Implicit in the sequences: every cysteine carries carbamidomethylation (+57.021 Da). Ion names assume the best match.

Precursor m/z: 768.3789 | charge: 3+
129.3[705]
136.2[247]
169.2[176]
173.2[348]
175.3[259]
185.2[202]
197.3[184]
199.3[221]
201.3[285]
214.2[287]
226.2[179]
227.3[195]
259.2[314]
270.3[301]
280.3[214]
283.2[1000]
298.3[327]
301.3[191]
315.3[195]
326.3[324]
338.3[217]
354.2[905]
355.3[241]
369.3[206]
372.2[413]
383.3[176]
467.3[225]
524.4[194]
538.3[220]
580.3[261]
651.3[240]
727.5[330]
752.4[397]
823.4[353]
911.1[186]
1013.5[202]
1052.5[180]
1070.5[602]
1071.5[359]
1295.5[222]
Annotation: imm Y 136.2 | y1 175.3 | b2-17 197.3 | b2 214.2 | b3-18 283.2 | b3 301.3 | y2 338.3 | y3 467.3 | y4 538.3 | b7-18 651.3 | y10 1295.5
Top hit: VNSIAPSLILFNEHDDAEYR
Probability: 0.85
Runners-up: VNSAIPSLILFNEHDDAEYR (0.05)
Two adjacent residues could be the other way round.
Calculated mass: 2302.1230 Da
Mass error: -3.5 ppm
Backbone bonds with an ion: 7 of 19
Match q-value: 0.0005
Source protein: Dihydromonapterin reductase (folM, P0AFS4)
Position in protein: 176-195
Species: Escherichia coli
Neutral mass: 2302.115 Da
Order not shown by the fragments: V1-N2, I4-L10, F11-D16

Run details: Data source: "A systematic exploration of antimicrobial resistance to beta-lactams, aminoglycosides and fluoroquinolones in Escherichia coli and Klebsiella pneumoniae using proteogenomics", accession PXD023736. Sample: Escherichia coli. The sample: material: cell pellet; medium: Mueller-Hinton II broth; time: overnight culture. Protein cleavage by trypsin. Peptides were fragmented with HCD and the spectra were recorded on Orbitrap Fusion Lumos. The fragment scans are low resolution (about ±0.5 m/z).